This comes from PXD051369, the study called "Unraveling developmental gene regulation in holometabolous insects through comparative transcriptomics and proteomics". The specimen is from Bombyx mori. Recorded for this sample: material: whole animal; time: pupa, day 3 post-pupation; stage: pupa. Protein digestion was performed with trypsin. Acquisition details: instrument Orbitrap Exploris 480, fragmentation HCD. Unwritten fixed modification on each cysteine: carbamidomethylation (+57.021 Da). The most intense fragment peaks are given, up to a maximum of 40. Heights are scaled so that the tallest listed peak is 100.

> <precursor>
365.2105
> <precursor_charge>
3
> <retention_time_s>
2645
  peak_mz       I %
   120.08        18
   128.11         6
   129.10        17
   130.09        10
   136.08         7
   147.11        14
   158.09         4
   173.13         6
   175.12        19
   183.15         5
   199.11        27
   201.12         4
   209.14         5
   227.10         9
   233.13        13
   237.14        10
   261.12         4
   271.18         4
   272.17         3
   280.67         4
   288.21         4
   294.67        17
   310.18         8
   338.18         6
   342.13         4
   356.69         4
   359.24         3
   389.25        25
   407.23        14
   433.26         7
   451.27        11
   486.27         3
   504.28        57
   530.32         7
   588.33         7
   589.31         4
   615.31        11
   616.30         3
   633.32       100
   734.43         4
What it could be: {"HVTIHVPYK": 0.99}
Modifications: none | Chemical formula: C52H80N14O12 | Monoisotopic mass: 1092.6080 Da | Error: +1.5 ppm | Matched intensity: 27% | Backbone bonds with an ion: 7 of 8 | Neutral mass: 1092.610 Da | Residues whose order the peaks leave open: H1-V2
Peak labels:
  129.10 y1-18
  130.09 y1-17
  136.08 imm. Y
  147.11 y1
  209.14 a2
  237.14 b2
  294.67 b5^2
  310.18 y2
  338.18 b3
  407.23 y3
  433.26 b4-18
  451.27 b4
  588.33 b5